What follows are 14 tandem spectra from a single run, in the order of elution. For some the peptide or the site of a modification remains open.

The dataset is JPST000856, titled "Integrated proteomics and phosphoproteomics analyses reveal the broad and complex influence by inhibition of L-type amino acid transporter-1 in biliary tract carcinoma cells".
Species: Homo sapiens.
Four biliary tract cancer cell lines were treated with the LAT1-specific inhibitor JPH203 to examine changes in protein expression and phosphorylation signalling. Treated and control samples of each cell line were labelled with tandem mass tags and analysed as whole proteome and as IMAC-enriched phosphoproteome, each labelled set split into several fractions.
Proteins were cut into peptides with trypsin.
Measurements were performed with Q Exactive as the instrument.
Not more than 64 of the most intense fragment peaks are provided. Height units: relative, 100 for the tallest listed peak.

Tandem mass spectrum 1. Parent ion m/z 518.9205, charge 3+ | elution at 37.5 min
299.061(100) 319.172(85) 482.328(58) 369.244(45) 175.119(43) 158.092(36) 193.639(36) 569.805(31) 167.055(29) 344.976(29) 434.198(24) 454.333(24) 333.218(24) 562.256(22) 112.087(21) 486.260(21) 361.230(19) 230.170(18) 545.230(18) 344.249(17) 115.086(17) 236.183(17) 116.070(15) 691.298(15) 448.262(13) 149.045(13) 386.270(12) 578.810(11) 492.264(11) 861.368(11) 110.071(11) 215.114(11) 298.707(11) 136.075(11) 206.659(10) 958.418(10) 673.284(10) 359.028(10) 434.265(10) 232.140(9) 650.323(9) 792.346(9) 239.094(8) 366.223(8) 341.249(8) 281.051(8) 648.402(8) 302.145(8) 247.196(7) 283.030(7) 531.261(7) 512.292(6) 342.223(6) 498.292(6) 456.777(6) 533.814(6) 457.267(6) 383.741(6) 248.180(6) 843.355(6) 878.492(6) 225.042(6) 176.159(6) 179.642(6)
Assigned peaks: {"y3": 319.172, "b2-NH3": 482.328, "y1": 175.119, "y1-NH3": 158.092, "b1++": 193.639, "b8-H3PO4++": 569.805, "y4": 434.198, "b4-H3PO4++": 333.218, "y5": 562.256, "immonium R-NH3": 112.087, "precursor-H3PO4+++": 486.260, "cleaved tag": 230.170, "y5-NH3": 545.230, "y6": 691.298, "b6-H3PO4++": 448.262, "b1": 386.270, "y8-H3PO4": 861.368, "y2-NH3": 215.114, "b3++": 298.707, "y9-H3PO4": 958.418, "y6-H2O": 673.284, "y2": 232.140, "y7": 792.346, "y3-NH3": 302.145, "b7-H3PO4++": 512.292, "b5-H3PO4++": 383.741}
Shortlist:
* (tmt)-RLPS(ph)TEQDSGR (prob. 95%)
Species: Homo sapiens; Measured neutral mass: 1553.740 Da

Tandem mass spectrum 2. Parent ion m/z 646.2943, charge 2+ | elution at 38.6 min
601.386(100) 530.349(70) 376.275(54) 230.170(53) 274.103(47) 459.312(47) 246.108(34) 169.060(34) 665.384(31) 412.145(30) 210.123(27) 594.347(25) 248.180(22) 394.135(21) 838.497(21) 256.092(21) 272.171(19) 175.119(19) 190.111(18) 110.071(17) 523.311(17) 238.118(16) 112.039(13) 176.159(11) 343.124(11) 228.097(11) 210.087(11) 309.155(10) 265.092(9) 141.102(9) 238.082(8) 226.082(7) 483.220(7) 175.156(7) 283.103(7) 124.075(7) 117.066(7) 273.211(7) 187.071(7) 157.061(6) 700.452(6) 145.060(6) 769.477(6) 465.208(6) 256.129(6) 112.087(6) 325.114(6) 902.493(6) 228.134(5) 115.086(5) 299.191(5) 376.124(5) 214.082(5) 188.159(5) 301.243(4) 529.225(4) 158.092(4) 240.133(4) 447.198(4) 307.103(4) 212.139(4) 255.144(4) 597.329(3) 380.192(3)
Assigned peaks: {"y4-CH4SO": 601.386, "y3-CH4SO": 530.349, "y1": 376.275, "cleaved tag": 230.170, "b3": 274.103, "y2-CH4SO": 459.312, "a3": 246.108, "b2-H2O": 169.060, "y4": 665.384, "y3": 594.347, "b3-H2O": 256.092, "y2": 523.311, "b4-H2O": 343.124, "b2": 187.071, "y5-CH4SO": 700.452, "b6-H3PO4": 529.225}
Shortlist:
* (ac)-SGSSS(ph)VAAM(ox)K(tmt) (prob. 65%)
* (ac)-SGSS(ph)SVAAM(ox)K(tmt) (prob. 30%)
The fragments leave the site open.
Species: Homo sapiens; Measured neutral mass: 1290.574 Da

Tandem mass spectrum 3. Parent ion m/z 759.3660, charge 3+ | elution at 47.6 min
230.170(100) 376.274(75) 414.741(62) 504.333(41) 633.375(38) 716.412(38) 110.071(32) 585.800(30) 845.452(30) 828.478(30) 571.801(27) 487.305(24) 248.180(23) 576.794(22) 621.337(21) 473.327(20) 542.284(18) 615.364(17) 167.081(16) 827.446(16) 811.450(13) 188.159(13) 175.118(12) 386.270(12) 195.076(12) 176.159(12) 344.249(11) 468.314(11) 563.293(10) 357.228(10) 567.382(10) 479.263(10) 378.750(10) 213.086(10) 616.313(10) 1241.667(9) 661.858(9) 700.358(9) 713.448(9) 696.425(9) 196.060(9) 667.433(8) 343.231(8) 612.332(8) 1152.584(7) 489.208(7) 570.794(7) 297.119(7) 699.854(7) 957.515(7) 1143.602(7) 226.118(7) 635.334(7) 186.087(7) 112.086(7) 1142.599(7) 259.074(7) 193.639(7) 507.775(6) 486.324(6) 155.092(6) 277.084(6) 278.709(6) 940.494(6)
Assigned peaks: {"cleaved tag": 230.170, "y1": 376.274, "b5++": 414.741, "y2": 504.333, "y3": 633.375, "y4-CH4SO": 716.412, "b9-H3PO4++": 585.800, "y5-CH4SO": 845.452, "b5": 828.478, "y2-NH3": 487.305, "b8-H3PO4++": 542.284, "y3-H2O": 615.364, "b5-NH3": 811.450, "b1": 386.270, "b2-NH3": 468.314, "b4++": 357.228, "b3-NH3": 567.382, "b6++": 479.263, "b11-H3PO4++ 13C": 700.358, "b4": 713.448, "b4-NH3": 696.425, "b11-H3PO4++": 699.854, "b6": 957.515, "b10-H3PO4++": 635.334, "immonium R-NH3": 112.086, "internal EM(ox)-H2O": 259.074, "b1++": 193.639, "b7++": 507.775, "y2-H2O": 486.324, "internal EM(ox)": 277.084, "b6-NH3": 940.494}
Shortlist:
* (tmt)-RVVEDEGS(ph)SVEM(ox)EQK(tmt) (prob. 90%)
* (tmt)-RVVEDEGSS(ph)VEM(ox)EQK(tmt) (prob. 5%)
The fragments leave the site open.
Species: Homo sapiens; Measured neutral mass: 2275.076 Da

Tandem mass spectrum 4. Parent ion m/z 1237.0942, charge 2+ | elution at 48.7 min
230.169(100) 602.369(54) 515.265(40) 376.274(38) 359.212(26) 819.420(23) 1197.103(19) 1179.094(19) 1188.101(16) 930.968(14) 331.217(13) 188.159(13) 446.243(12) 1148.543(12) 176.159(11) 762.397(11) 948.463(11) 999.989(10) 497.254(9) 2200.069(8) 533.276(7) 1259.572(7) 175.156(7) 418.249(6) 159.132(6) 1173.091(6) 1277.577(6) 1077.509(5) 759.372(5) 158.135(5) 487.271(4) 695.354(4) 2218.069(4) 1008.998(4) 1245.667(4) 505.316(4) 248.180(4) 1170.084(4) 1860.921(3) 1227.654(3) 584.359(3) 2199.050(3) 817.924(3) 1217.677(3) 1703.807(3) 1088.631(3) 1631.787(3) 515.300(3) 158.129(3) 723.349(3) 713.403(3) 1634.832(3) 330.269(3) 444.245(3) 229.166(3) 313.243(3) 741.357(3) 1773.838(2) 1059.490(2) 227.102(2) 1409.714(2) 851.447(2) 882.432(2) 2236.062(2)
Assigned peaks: {"cleaved tag": 230.169, "y3": 602.369, "b3-H3PO4": 515.265, "y1": 376.274, "b1": 359.212, "y5": 819.420, "precursor-H3PO4++": 1188.101, "y12++": 930.968, "a1": 331.217, "b2": 446.243, "y8": 1148.543, "y4": 762.397, "y6": 948.463, "y9-H2O": 1259.572, "a2": 418.249, "y9": 1277.577, "y7": 1077.509, "y14-H3PO4++": 1008.998, "y2": 505.316, "y12": 1860.921, "b7-H3PO4": 1227.654, "y3-H2O": 584.359, "y10++": 817.924, "internal PEK(tmt)E": 713.403, "y10": 1634.832, "b5-H3PO4": 741.357, "b12-H3PO4": 1773.838, "y7-H2O": 1059.490, "internal PE": 227.102}
Shortlist:
* (tmt)-ESS(ph)PEK(tmt)EAEEGC(cam)PEK(tmt) (prob. 99%)
Species: Homo sapiens; Measured neutral mass: 2472.174 Da

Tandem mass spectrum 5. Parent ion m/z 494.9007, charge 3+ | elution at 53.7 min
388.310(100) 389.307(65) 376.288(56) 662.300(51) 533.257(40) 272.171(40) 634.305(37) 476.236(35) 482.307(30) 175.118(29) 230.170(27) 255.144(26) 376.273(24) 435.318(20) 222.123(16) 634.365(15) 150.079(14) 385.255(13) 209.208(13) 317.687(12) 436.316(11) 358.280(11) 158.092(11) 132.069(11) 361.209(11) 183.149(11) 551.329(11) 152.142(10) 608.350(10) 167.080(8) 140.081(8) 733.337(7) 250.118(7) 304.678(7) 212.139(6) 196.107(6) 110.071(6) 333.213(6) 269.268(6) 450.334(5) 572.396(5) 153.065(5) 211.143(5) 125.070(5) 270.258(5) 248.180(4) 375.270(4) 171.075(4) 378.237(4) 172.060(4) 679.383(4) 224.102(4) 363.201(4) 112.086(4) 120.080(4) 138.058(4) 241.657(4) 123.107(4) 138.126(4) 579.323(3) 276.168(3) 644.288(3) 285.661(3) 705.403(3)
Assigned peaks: {"b4": 662.300, "b3": 533.257, "y2": 272.171, "a4": 634.305, "b2": 476.236, "y4": 482.307, "y1": 175.118, "cleaved tag": 230.170, "y2-NH3": 255.144, "y3": 385.255, "y1-NH3": 158.092, "b1": 361.209, "y5-H3PO4": 551.329, "b5": 733.337, "a1": 333.213, "immonium R-NH3": 112.086, "y4++": 241.657, "y5-H3PO4++": 276.168, "b4-H2O": 644.288}
Shortlist:
* (tmt)-MDGEATS(ph)PLPR (prob. 98%)
Species: Homo sapiens; Measured neutral mass: 1481.680 Da

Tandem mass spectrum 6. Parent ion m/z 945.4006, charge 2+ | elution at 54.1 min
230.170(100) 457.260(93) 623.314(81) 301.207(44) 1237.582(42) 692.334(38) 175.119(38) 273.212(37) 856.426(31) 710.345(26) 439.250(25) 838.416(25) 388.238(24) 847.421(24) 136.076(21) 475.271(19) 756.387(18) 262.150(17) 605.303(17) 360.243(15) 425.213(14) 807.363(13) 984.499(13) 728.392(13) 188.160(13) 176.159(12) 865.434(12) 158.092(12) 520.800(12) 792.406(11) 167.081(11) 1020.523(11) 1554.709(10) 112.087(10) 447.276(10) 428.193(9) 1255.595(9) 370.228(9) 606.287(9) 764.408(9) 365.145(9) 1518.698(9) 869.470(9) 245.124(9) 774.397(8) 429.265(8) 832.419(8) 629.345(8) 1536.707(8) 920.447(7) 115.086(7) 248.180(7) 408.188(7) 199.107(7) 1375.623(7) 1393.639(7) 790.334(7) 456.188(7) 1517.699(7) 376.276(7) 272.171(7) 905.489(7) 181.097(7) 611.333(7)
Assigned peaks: {"cleaved tag": 230.170, "b3-H3PO4": 457.260, "y5": 623.314, "b1": 301.207, "y11-H3PO4": 1237.582, "y6-H3PO4": 692.334, "y1": 175.119, "a1": 273.212, "b2": 388.238, "immonium Y": 136.076, "y2": 262.150, "y5-H2O": 605.303, "a2": 360.243, "y3": 425.213, "y7-H3PO4": 807.363, "y1-NH3": 158.092, "immonium R-NH3": 112.087, "b2-H2O": 370.228, "y5-NH3": 606.287, "y2-NH3": 245.124, "b6-H3PO4": 774.397, "y8-H3PO4": 920.447, "y3-NH3": 408.188, "internal PT": 199.107, "internal PT-H2O": 181.097, "b5-H3PO4": 611.333}
Shortlist:
* (tmt)-ASS(ph)PGYIDS(ph)PTYSR (prob. 98%)
Species: Homo sapiens; Measured neutral mass: 1888.787 Da

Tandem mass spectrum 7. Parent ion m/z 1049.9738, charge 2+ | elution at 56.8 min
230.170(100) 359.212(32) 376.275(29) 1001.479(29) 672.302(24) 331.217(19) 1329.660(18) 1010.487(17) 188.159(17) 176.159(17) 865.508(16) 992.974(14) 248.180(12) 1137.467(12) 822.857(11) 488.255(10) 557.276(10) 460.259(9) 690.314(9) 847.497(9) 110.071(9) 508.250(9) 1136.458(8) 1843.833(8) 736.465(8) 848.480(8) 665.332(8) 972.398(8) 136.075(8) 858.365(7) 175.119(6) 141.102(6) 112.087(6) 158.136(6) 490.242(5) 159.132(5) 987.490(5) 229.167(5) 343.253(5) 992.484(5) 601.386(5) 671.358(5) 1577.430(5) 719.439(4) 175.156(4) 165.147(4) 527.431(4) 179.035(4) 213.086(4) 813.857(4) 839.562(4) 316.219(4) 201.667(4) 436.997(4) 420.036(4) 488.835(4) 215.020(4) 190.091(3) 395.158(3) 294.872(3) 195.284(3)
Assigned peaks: {"cleaved tag": 230.170, "b1": 359.212, "y1": 376.275, "b4-H3PO4": 672.302, "a1": 331.217, "y9": 1329.660, "y5": 865.508, "b8-H3PO4 13C": 1137.467, "b2": 488.255, "b3-H3PO4": 557.276, "a2": 460.259, "y5-H2O": 847.497, "b8-H3PO4": 1136.458, "y4": 736.465, "y5-NH3": 848.480, "y9++": 665.332, "immonium Y": 136.075, "b6-H3PO4": 858.365, "immonium R-NH3": 112.087, "internal EFGR": 490.242, "y4-NH3": 719.439}
Shortlist:
* (tmt)-EES(ph)DGEYDEFGRK(tmt) (prob. 99%)
Species: Homo sapiens; Measured neutral mass: 2097.933 Da

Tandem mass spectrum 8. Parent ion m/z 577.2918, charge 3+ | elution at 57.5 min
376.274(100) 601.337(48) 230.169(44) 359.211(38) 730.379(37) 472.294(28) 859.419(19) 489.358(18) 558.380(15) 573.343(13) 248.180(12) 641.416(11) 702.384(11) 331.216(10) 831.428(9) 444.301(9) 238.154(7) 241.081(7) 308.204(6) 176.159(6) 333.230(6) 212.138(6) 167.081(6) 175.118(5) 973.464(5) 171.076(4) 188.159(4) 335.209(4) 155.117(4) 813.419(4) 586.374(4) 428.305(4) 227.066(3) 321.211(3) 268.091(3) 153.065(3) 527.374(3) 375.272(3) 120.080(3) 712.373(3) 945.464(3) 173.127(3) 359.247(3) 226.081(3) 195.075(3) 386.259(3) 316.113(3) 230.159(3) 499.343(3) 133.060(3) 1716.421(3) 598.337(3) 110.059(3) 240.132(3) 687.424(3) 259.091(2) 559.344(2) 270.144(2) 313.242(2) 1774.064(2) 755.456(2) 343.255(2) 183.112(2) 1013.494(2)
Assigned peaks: {"y1": 376.274, "b3": 601.337, "cleaved tag": 230.169, "b1": 359.211, "b4": 730.379, "b2": 472.294, "b5": 859.419, "y2": 489.358, "y3-H3PO4": 558.380, "a3": 573.343, "a4": 702.384, "a1": 331.216, "a5": 831.428, "a2": 444.301, "internal EE-H2O": 241.081, "b6": 973.464, "b4-H2O": 712.373, "a6": 945.464, "y1-NH3": 359.247, "internal EE": 259.091}
Shortlist:
* (tmt)-ELEEENTS(ph)LK(tmt) (prob. 90%)
* (tmt)-ELEEENT(ph)SLK(tmt) (prob. 5%)
The fragments leave the site open.
Species: Homo sapiens; Measured neutral mass: 1728.854 Da

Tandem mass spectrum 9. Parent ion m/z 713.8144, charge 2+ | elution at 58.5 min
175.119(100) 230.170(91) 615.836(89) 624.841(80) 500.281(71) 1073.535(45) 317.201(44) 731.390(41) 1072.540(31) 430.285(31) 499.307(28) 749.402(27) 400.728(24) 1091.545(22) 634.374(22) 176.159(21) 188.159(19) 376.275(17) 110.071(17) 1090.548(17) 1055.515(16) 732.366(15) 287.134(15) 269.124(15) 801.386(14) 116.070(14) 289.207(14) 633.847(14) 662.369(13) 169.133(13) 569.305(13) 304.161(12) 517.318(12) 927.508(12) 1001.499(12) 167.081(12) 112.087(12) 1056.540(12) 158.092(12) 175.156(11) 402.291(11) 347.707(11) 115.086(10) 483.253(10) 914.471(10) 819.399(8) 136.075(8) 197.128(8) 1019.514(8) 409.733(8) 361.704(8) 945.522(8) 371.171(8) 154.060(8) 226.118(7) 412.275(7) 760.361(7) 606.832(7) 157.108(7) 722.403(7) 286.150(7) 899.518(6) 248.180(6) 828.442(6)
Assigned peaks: {"y1": 175.119, "cleaved tag": 230.170, "y4": 500.281, "b1": 317.201, "b2": 430.285, "b3-H3PO4": 499.307, "y6-H3PO4": 732.366, "y2-NH3": 287.134, "a1": 289.207, "b4-H3PO4": 662.369, "y5-H3PO4": 569.305, "y2": 304.161, "immonium R-NH3": 112.087, "y1-NH3": 158.092, "a2": 402.291, "y4-NH3": 483.253, "immonium Y": 136.075, "b2-H2O": 412.275, "y1-H2O": 157.108, "y2-H2O": 286.150}
Shortlist:
* (tmt)-SLS(ph)YS(ph)PVER (prob. 98%)
Species: Homo sapiens; Measured neutral mass: 1425.614 Da

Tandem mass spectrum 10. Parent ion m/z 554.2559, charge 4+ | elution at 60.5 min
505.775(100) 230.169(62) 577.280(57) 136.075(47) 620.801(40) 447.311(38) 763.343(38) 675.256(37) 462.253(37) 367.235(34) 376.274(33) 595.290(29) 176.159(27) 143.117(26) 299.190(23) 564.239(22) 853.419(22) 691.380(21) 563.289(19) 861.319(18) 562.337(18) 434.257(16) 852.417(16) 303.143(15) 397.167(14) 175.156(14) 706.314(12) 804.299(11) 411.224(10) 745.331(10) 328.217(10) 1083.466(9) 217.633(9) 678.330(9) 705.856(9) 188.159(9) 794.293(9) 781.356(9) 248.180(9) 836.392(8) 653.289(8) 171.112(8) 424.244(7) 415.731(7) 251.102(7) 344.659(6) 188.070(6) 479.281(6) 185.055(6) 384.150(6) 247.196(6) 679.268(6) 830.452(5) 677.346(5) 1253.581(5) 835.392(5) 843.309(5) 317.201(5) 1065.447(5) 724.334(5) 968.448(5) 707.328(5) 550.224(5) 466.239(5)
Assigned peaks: {"y6++": 505.775, "cleaved tag": 230.169, "b3-H3PO4": 577.280, "immonium Y": 136.075, "y8++": 620.801, "y2": 447.311, "b5-H3PO4": 763.343, "b3": 675.256, "b2-H3PO4": 462.253, "y1": 376.274, "internal GL-CO": 143.117, "internal DYRE": 564.239, "y4": 691.380, "y7++": 563.289, "b5": 861.319, "y3": 562.337, "b1": 397.167, "b4": 804.299, "y10++": 705.856, "internal GL": 171.112, "y5++": 424.244, "y5-NH3++": 415.731, "y5-NH3": 830.452, "y9++": 677.346, "b5-H2O": 843.309, "internal DDYR": 550.224}
Shortlist:
* (tmt)-S(ph)YDEGLDDYREDAK(tmt) (prob. 99%)
Species: Homo sapiens; Measured neutral mass: 2212.994 Da

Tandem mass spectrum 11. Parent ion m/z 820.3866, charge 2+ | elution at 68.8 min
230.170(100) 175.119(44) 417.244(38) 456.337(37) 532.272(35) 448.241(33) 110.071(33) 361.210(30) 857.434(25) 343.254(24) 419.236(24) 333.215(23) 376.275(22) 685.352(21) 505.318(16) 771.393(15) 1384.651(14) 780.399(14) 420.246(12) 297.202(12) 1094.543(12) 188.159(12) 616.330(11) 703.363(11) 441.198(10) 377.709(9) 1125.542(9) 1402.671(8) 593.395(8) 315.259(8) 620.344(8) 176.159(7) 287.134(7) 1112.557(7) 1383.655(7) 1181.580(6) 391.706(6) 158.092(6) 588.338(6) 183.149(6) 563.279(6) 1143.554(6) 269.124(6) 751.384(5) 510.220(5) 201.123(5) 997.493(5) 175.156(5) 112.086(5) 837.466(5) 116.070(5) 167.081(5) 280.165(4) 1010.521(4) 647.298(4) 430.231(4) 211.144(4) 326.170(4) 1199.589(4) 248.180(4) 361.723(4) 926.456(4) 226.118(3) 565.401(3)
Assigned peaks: {"cleaved tag": 230.170, "y1": 175.119, "y3": 417.244, "y4": 532.272, "b2": 448.241, "b1": 361.210, "y7": 857.434, "a1": 333.215, "b5-H3PO4": 685.352, "precursor-H3PO4++": 771.393, "a2": 420.246, "y10-H3PO4": 1094.543, "b4": 616.330, "internal PIDD": 441.198, "b9-H3PO4": 1125.542, "y2-NH3": 287.134, "y11-H3PO4": 1181.580, "y1-NH3": 158.092, "a4": 588.338, "internal PI-CO": 183.149, "y9-H3PO4": 997.493, "immonium R-NH3": 112.086, "b8-H3PO4": 1010.521, "y5": 647.298, "b2-H2O": 430.231, "internal PI": 211.144, "internal PID": 326.170, "y8-H3PO4": 926.456}
Shortlist:
* (tmt)-MSPAS(ph)PIDDIER (prob. 99%)
Species: Homo sapiens; Measured neutral mass: 1638.759 Da

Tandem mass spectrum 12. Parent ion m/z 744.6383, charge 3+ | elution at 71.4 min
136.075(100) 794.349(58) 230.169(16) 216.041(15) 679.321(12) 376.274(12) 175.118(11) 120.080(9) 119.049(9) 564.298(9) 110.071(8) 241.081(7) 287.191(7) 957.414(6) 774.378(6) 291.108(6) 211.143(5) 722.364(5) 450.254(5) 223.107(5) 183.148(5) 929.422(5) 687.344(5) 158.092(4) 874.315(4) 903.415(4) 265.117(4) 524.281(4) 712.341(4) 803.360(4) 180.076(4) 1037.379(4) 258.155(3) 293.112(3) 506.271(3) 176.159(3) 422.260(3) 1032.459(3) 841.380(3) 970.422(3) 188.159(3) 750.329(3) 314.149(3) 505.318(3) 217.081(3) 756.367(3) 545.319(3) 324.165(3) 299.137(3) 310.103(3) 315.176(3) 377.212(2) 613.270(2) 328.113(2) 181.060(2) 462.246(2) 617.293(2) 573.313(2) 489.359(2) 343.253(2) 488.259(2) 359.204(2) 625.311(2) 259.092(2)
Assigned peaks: {"immonium Y": 136.075, "b5": 794.349, "cleaved tag": 230.169, "immonium Y(ph)": 216.041, "b4": 679.321, "y1": 175.118, "immonium F": 120.080, "b3": 564.298, "internal EE-H2O": 241.081, "b1": 287.191, "b6": 957.414, "y6": 774.378, "b2": 450.254, "a6": 929.422, "y5": 687.344, "y1-NH3": 158.092, "y7": 903.415, "y4": 524.281, "y2-H2O": 258.155, "y4-H2O": 506.271, "a2": 422.260, "y8": 1032.459, "internal ES": 217.081, "y6-H2O": 756.367, "y3": 377.212, "y3-H2O": 359.204, "internal EE": 259.092}
Shortlist:
* (tmt)-GYNDDYY(ph)EESYFTTR (prob. 75%)
* (tmt)-GYNDDY(ph)YEESYFTTR (prob. 25%)
The fragments leave the site open.
Species: Homo sapiens; Measured neutral mass: 2230.893 Da

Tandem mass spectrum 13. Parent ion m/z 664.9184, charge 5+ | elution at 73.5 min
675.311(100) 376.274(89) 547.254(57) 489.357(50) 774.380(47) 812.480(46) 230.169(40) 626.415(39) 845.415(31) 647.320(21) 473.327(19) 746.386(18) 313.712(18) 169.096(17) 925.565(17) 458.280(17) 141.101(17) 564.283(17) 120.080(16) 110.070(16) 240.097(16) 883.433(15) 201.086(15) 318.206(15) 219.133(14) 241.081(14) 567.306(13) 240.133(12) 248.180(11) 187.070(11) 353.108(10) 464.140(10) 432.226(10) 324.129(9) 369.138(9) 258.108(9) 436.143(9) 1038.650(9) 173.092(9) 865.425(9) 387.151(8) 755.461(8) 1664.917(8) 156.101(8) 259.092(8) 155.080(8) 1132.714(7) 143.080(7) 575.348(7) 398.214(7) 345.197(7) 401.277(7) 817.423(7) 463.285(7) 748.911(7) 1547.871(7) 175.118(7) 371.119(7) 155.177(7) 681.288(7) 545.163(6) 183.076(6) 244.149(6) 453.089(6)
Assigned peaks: {"b4": 675.311, "y1": 376.274, "b3": 547.254, "y2": 489.357, "b5": 774.380, "y5": 812.480, "cleaved tag": 230.169, "y3": 626.415, "b6": 845.415, "a4": 647.320, "a5": 746.386, "y3++": 313.712, "internal PA": 169.096, "y6": 925.565, "internal PA-CO": 141.101, "immonium H": 110.070, "internal EQ-H2O": 240.097, "internal AE": 201.086, "internal EE-H2O": 241.081, "internal PAA": 240.133, "internal GE": 187.070, "b2": 432.226, "internal GEH": 324.129, "internal EEQ-H2O": 369.138, "internal EQ": 258.108, "y7": 1038.650, "internal AE-CO": 173.092, "internal EEQ": 387.151, "y4": 755.461, "internal EE": 259.092, "internal AA": 143.080, "y8-NH3++": 575.348, "b1": 345.197, "a6": 817.423, "y6++": 463.285, "internal AE-H2O": 183.076}
Shortlist:
* (tmt)-DSDQVAQSDGEES(ph)PAAEEQLLGEHIK(tmt) (prob. 70%)
* (tmt)-DSDQVAQS(ph)DGEESPAAEEQLLGEHIK(tmt) (prob. 30%)
The fragments leave the site open.
Species: Homo sapiens; Measured neutral mass: 3319.556 Da

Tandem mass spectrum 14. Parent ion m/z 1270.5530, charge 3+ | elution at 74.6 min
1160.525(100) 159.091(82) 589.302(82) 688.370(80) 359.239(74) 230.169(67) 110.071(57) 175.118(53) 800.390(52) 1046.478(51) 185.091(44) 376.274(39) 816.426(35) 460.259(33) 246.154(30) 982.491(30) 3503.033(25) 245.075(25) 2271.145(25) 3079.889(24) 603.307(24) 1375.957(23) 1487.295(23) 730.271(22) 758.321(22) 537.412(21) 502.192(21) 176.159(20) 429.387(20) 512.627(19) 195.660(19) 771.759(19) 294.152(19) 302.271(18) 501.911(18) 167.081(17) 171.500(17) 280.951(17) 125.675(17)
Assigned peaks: {"b8": 1160.525, "immonium W": 159.091, "b3": 589.302, "b4": 688.370, "y3": 359.239, "cleaved tag": 230.169, "immonium H": 110.071, "y1": 175.118, "y7-H3PO4": 800.390, "b7": 1046.478, "b5": 816.426, "b2": 460.259, "y2": 246.154, "internal ED": 245.075, "y5": 603.307}
Shortlist:
* (tmt)-TEEVQDDNWGETTTAITGTS(ph)EHSIS(ph)QEDIAR (prob. 15%)
* (tmt)-TEEVQDDNWGETTTAITGTSEHS(ph)IS(ph)QEDIAR (prob. 15%)
* (tmt)-TEEVQDDNWGETTTAIT(ph)GTSEHSIS(ph)QEDIAR (prob. 10%)
* (tmt)-TEEVQDDNWGET(ph)TTAITGTSEHSIS(ph)QEDIAR (prob. 10%)
* something else (prob. 50%)
The fragments leave the site open.
Measured neutral mass: 3808.637 Da